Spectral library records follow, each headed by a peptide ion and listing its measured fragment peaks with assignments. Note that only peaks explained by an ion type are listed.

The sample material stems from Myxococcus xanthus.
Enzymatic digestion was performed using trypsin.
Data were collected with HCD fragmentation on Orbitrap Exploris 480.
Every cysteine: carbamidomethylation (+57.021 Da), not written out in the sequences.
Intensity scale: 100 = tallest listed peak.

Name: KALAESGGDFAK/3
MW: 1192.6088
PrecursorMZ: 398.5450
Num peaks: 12
296.196 11 b3-NH3
313.224 29 b3
341.161 12 y7^2
365.218 45 y3
384.261 90 b4
480.244 26 y4
513.303 39 b5
537.266 50 y5
594.287 100 y6
639.347 19 b7-H2O
663.308 11 y7-H2O
681.318 53 y7
Match confidence: 99%

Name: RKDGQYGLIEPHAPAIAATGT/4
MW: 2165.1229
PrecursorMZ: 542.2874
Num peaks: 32
260.124 80 y3-H2O
282.181 13 int PAI
285.202 14 b2
331.161 15 y4-H2O
353.221 14 int APAI
366.178 15 b6-NH3^2
400.230 23 b3
446.242 31 y10-H2O^2
459.743 33 b8^2
465.576 39 b12^3
489.257 32 b13^3
494.766 19 y11-H2O^2
516.287 16 b9^2
533.286 14 y6
537.789 21 precursor-H2O^4
538.039 19 precursor-NH3^4
545.285 78 b15^3
580.806 34 b10^2
582.983 28 b16^3
585.311 15 b5
606.659 17 b17^3
629.335 17 b11^2
629.836 17 b11^2+i
683.371 19 y8-H2O
697.863 25 b12^2
733.381 78 b13^2
817.425 100 b15^2
873.969 75 b16^2
909.488 65 y10
918.476 18 b8
945.002 20 b18^2
1160.606 19 b10
Match confidence: 99%

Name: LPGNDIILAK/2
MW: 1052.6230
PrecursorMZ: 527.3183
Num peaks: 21
268.165 1 b3
269.125 3 int PGN
331.234 6 y3
384.151 7 int PGND
444.319 4 y4
462.268 3 y9-NH3^2
469.240 1 a5
470.776 100 y9^2
479.224 1 b5-H2O
480.210 2 b5-NH3
497.234 5 b5
557.400 3 y5
582.325 2 a6
593.293 2 b6-NH3
610.319 6 b6
672.432 3 y6
706.375 2 b7-NH3
723.404 6 b7
786.471 6 y7
843.492 25 y8
940.547 14 y9
Match confidence: 99%

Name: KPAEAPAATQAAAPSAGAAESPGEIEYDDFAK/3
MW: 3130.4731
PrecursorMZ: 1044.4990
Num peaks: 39
256.129 7 int APS
313.150 9 int PSAG
384.187 10 int PSAGA
455.225 15 int PSAGAA
474.252 7 b10-H2O^2
483.259 8 b10^2
497.273 9 b5
509.769 5 b11-H2O^2
518.774 25 b11^2
554.293 23 b12^2
589.809 17 b13^2
595.269 7 y5
642.292 21 y11^2
685.803 9 y12^2
736.390 7 b8
745.887 7 b17^2
746.386 8 b17^2+i
758.337 13 y6
781.402 10 b18^2
881.447 6 b20^2
887.378 12 y7
965.501 8 b10
977.438 32 y19^2
1012.973 7 y20^2
1107.575 25 b12
1178.617 100 b13
1186.515 8 y10
1260.586 31 b27-NH3^2
1283.579 77 y11
1370.615 44 y12
1433.747 5 b16
1481.651 5 y13-H2O
1499.651 23 y13
1570.689 26 y14
1641.750 8 y15
1698.762 22 y16
1761.892 5 b20
1848.906 7 b21
1953.876 30 y19
Match confidence: 99%

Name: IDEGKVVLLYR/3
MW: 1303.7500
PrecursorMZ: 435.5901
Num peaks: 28
285.191 6 int GKV
297.156 9 int EGK-H2O
302.097 6 int DEG
315.167 5 int EGK
321.155 11 y2-NH3
338.182 34 y2
384.262 3 int GKVV
414.237 9 int EGKV
430.194 9 int DEGK
445.795 9 y7^2
451.266 64 y3
474.307 24 y8^2
529.821 22 y9-H2O^2
538.826 17 y9^2
543.276 6 b5
564.350 85 y4
587.337 6 y10-H2O^2
587.830 8 y10-NH3^2
596.340 78 y10^2
624.341 6 b6-H2O
642.345 15 b6
663.418 100 y5
713.421 3 a7
741.414 10 b7
762.487 98 y6
854.503 4 b8
890.586 5 y7
947.602 17 y8
Match confidence: 99%